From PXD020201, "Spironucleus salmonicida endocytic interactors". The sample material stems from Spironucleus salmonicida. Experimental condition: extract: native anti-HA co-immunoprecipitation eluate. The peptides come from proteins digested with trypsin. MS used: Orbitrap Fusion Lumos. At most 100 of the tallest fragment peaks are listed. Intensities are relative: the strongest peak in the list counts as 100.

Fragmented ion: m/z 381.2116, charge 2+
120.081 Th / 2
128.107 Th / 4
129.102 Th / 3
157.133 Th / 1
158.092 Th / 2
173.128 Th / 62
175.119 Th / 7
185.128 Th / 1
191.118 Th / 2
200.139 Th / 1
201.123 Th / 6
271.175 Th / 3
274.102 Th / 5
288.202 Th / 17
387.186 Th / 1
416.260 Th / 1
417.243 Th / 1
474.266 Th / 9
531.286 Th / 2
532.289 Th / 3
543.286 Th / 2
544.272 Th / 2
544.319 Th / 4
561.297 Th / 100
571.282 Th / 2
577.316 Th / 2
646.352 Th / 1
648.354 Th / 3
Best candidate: SISGELR
Match confidence: 0.98
Alternatives: none close
PTMs: none; Error: +1.0 ppm; Neutral mass: 760.409 Da
Fragment assignments: 175.12 = y1; 288.20 = y2; 417.24 = y3; 474.27 = y4; 561.30 = y5; 201.12 = b2; 158.09 = y1-NH3; 271.18 = y2-NH3; 543.29 = y5-H2O; 544.27 = y5-NH3; 173.13 = a2; 274.10 = internal SGE; 387.19 = internal ISGE